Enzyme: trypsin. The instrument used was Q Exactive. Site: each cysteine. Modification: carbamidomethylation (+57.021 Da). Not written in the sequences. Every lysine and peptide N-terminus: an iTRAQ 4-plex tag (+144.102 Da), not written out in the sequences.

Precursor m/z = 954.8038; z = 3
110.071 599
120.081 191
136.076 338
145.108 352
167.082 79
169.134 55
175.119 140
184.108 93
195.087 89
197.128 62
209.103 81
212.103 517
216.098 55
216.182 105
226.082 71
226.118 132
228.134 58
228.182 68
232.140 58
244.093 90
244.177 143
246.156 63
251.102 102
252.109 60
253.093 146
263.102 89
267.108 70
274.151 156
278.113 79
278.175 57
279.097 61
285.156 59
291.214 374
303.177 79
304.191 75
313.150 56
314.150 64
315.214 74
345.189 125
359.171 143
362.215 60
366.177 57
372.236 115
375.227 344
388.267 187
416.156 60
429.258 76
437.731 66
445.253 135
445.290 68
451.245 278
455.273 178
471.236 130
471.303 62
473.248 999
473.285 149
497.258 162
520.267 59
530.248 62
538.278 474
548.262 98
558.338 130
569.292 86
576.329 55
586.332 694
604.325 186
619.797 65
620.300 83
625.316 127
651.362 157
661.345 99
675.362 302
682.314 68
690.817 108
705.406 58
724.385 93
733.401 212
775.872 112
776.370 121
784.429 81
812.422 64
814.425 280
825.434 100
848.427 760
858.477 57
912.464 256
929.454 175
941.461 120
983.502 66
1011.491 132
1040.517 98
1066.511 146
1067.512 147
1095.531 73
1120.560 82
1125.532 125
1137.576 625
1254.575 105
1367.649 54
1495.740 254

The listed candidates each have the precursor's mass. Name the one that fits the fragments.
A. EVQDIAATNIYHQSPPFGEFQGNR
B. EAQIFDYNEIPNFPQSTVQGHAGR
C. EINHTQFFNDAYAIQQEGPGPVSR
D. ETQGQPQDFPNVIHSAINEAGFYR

EAQIFDYNEIPNFPQSTVQGHAGR, option B. Matches (b and y ions) = 5 for A, 22 for B, 2 for C and 4 for D.

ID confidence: confident
Ions assigned: 473.248 = b3 | 848.427 = b6 | 586.332 = b4 | 1137.576 = y11 | 110.071 = immonium H | 212.103 = int PN | 145.108 = tag ion | 136.076 = immonium Y | 912.464 = y9 | 1495.740 = y14 | 733.401 = b5 | 120.081 = immonium F | 497.258 = y5 | 274.151 = b1 | 359.171 = int PNF | 175.119 = y1 | 445.253 = a3 | 226.118 = int PQ | 1011.491 = b7 | 558.338 = a4 | 625.316 = y6 | 1125.532 = b8 | 345.189 = b2 | 1254.575 = b9 | 251.102 = int DY-CO | 825.434 = y8 | 1040.517 = y10 | 724.385 = y7 | 184.108 = int PN-CO | 244.093 = int NE | 263.102 = int FD | 195.087 = int GH | 569.292 = y11++ | 209.103 = int HA | 303.177 = y3 | 278.113 = int YN | 226.082 = int NE-H2O | 983.502 = a7 | 246.156 = a1 | 279.097 = int DY | 285.156 = int VQG | 232.140 = y2 | 705.406 = a5 | 228.134 = int VQ | 313.150 = int PQS | 216.098 = int QS | 1367.649 = b10